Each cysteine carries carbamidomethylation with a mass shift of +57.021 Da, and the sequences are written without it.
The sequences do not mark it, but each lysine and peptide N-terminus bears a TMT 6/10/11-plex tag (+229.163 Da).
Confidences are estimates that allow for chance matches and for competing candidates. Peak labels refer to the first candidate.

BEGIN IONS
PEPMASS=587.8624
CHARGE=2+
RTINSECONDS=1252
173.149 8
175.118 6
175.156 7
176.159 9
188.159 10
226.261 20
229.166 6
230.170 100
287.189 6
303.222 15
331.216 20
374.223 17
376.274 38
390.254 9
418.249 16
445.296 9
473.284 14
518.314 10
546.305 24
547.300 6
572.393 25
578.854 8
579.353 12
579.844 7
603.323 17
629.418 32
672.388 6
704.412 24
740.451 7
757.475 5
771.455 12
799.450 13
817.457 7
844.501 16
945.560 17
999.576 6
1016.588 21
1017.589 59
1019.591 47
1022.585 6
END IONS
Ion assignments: 376.274 = y1+; 572.393 = y3+; 629.418 = y4+; 757.475 = y5+; 844.501 = y6+; 331.216 = b1+; 418.249 = b2+; 546.305 = b3+; 603.323 = b4+; 799.450 = b6+; 740.451 = y5-NH3+; 303.222 = a1+; 390.254 = a2+; 518.314 = a3+; 771.455 = a6+; 578.854 = p-H2O++; 579.353 = p-NH3++; 230.170 = whole tag
Shortlist: {"TSQGPVK": "99%"}
Calculated monoisotopic mass: 1173.7123 Da | Precursor mass error: -1.8 ppm | Bonds covered: 5 of 6 | Stretches of unproven order: P5-V6

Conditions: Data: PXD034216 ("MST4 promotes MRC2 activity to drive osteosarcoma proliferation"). The analysed material came from Homo sapiens. Recorded for this sample: strain: SaOS-2; material: osteosarcoma cells; tmt mix: MST4 overexpression and empty vector control, three replicates each. Enzyme used for proteolysis: trypsin. Acquired on Orbitrap Fusion with HCD.